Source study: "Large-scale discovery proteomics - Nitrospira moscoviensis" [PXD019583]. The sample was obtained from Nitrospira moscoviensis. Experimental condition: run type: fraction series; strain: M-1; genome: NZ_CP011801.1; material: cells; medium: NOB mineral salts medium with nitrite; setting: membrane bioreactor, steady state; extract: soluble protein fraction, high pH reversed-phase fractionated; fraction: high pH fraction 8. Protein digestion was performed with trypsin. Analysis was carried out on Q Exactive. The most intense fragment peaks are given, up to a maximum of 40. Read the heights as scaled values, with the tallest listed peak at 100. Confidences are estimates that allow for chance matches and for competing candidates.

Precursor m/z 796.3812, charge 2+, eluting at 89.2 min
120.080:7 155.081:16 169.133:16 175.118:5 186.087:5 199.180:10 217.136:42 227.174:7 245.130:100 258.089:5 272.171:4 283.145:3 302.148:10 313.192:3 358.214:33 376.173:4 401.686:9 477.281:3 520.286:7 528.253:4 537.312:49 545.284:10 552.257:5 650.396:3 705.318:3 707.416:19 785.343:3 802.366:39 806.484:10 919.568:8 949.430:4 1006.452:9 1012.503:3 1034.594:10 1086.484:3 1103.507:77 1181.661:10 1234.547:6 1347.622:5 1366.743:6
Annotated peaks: 120.080 = F immonium, 155.081 = internal PG, 175.118 = y1, 217.136 = a2, 245.130 = b2, 258.089 = internal PC(cam), 302.148 = internal PGF, 358.214 = b3, 376.173 = internal MLM, 401.686 = y6++, 528.253 = y4-NH3, 545.284 = y4, 552.257 = y9++, 705.318 = y5, 785.343 = y6-NH3, 802.366 = y6, 949.430 = y7, 1006.452 = y8, 1086.484 = y9-NH3, 1103.507 = y9, 1234.547 = y10, 1347.622 = y11
What it could be:
#1 IMLMPGFPC(cam)PLC(cam)R, very high, 99%
Chemical formula: C70H114N18O16S4; Calculated mass: 1590.7543 Da; Error: -4.1 ppm; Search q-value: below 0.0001; Taxon: Nitrospira moscoviensis; Precursor neutral mass: 1590.748 Da; Order taken from the database: I1-M2, P10-C12
Probably co-isolated: LLGQFDLVGIPPAPR, charge 2, m/z 796.96; its peaks: 227.174 = b2, 272.171 = y2, 537.312 = y5, 650.396 = y6, 707.416 = y7, 806.484 = y8, 919.568 = y9, 1034.594 = y10, 1181.661 = y11, 1366.743 = y13